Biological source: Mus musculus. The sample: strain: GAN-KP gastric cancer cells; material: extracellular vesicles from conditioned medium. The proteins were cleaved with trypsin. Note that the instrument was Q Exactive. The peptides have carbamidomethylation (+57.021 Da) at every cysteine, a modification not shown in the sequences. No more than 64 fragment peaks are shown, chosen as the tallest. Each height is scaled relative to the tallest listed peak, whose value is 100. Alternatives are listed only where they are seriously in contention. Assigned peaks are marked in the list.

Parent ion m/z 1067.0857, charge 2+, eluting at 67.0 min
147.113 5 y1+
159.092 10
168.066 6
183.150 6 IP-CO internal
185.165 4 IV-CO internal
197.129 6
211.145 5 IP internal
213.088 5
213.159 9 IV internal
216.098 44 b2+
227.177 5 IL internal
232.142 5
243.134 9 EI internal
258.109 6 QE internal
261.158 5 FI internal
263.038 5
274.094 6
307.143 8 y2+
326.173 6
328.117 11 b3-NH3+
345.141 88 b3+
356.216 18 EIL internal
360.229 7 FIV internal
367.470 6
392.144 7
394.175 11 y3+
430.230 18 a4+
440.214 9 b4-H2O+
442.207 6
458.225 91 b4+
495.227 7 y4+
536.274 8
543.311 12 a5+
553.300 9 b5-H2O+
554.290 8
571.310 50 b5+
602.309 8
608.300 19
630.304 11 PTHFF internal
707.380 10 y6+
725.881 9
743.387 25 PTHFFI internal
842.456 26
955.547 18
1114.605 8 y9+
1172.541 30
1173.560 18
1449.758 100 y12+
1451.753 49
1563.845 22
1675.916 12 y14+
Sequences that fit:
1) SQEILIPTHFFIVLTSCK (0.99)
Formula: C99H157N23O27S
Calculated monoisotopic mass: 2132.1340 Da
Precursor mass error: +10.7 ppm
Backbone bonds with an ion: 11 of 17
From protein: Ectonucleotide pyrophosphatase/phosphodiesterase family member 1 (Enpp1, P06802)
Location: 803-820
Neutral mass: 2132.157 Da